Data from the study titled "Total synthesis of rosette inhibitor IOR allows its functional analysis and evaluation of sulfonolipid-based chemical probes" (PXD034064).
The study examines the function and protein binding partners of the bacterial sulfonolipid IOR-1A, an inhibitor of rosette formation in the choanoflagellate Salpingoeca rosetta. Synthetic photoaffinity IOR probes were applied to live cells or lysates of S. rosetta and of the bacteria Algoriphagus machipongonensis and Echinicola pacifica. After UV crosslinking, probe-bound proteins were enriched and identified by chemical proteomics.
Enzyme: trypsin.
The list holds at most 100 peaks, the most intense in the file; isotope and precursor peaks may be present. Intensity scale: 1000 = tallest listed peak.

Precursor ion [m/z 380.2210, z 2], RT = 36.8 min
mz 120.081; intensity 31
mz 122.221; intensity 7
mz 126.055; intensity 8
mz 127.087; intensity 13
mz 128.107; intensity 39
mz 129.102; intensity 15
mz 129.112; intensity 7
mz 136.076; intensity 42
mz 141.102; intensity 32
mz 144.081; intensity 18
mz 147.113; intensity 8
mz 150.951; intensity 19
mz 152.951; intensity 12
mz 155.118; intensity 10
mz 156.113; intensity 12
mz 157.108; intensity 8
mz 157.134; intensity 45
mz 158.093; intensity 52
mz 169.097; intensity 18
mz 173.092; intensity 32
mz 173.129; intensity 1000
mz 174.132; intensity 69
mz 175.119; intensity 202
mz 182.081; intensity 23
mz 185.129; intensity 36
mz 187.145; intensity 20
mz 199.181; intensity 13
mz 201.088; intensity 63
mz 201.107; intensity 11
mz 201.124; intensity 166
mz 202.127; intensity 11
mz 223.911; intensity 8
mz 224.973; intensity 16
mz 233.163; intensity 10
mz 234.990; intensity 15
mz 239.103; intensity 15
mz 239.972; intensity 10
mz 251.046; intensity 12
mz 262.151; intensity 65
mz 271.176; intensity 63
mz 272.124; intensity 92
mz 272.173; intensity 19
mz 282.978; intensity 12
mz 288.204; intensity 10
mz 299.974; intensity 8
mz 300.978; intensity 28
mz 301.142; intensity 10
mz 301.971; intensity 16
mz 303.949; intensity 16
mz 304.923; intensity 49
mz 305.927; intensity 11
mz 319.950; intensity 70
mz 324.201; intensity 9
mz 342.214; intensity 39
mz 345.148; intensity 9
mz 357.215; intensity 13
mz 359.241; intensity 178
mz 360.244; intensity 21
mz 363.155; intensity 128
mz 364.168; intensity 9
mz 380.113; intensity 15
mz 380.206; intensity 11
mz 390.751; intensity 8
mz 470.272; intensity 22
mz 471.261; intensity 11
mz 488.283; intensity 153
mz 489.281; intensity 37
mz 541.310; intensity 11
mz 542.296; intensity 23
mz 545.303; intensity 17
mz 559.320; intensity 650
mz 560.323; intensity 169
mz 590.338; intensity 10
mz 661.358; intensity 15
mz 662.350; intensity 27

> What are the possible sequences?
SLAEALR, probability 98%

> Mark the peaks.
175.12 y1, 288.20 y2, 359.24 y3, 488.28 y4, 559.32 y5, 201.12 b2, 157.11 y1-H2O, 158.09 y1-NH3, 271.18 y2-NH3, 342.21 y3-NH3, 470.27 y4-H2O, 471.26 y4-NH3, 541.31 y5-H2O, 542.30 y5-NH3, 173.13 a2, 157.13 internal-LA-CO, 173.09 internal-AE-CO, 185.13 internal-LA, 201.09 internal-AE, 272.12 internal-AEA, 174.13 a2 isotope, 202.13 b2 isotope, 360.24 y3 isotope, 560.32 y5 isotope

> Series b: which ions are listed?
b2.

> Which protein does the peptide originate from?
Uncharacterized protein (PTSG_06000, F2UDE1, Salpingoeca rosetta), residues 1085 to 1091; the same sequence is also encoded elsewhere (other genes: 1).

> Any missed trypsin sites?
The peptide contains none.

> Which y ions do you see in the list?
y1, y2, y3, y4 and y5.